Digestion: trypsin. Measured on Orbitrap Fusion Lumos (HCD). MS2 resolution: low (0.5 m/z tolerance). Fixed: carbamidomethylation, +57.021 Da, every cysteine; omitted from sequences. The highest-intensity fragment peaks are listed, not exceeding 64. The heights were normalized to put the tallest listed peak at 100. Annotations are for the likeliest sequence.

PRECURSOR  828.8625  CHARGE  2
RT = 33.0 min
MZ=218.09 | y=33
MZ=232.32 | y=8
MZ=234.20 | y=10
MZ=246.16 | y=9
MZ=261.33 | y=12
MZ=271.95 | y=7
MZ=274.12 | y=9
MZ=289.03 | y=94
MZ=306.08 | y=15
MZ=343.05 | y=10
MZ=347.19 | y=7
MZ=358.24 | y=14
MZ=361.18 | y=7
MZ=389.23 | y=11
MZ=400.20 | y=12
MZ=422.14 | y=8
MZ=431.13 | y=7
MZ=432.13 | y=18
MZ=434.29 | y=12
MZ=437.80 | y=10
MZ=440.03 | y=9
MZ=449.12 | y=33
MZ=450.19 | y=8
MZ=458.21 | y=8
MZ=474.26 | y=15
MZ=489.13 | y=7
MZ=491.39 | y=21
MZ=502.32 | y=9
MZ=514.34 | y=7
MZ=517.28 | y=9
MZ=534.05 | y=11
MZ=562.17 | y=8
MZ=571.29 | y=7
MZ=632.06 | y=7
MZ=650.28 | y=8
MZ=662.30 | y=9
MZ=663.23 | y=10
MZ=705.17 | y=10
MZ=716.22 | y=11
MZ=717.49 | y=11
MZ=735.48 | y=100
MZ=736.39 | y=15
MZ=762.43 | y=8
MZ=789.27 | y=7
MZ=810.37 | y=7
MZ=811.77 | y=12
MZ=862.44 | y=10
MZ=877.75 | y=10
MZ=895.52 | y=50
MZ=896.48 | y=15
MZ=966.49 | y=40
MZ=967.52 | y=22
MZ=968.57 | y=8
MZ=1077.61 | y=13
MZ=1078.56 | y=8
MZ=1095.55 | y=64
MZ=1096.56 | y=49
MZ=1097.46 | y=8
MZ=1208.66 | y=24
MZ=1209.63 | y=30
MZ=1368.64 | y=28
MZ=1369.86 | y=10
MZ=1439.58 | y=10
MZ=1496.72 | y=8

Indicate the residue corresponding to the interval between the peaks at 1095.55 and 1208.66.
A gap of 113.11 fits leucine or isoleucine (L/I), residue mass 113.08.

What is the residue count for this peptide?
The peptide is 15 residues long.

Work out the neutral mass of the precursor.
Applying (m/z − 1.00728) × 2 yields 1655.710 Da.

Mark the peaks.
234.20 (y2), 347.19 (y3), 434.29 (y4), 491.39 (y5), 735.48 (y7), 895.52 (y8), 966.49 (y9), 1095.55 (y10), 1208.66 (y11), 1368.64 (y12), 1439.58 (y13), 1496.72 (y14), 218.09 (b2), 289.03 (b3), 449.12 (b4), 562.17 (b5), 762.43 (b7), 474.26 (y5-NH3), 717.49 (y7-H2O), 1077.61 (y10-H2O), 431.13 (b4-H2O), 432.13 (b4-NH3), 663.23 (a6), 450.19 (b4 iso1), 736.39 (y7 iso1), 896.48 (y8 iso1), 967.52 (y9 iso1), 1096.56 (y10 iso1)

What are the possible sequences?
* CGACIEACPFGSISK (confidence 99%)

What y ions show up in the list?
y2, y3, y4, y5, y7, y8, y9, y10, y11, y12, y13 and y14.

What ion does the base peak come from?
m/z 735.48 corresponds to y7, i.e. the last 7 residues (PFGSISK), charge 1+.

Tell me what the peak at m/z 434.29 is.
The signal at m/z 434.29 corresponds to y4, namely the last 4 residues (SISK), charge 1+.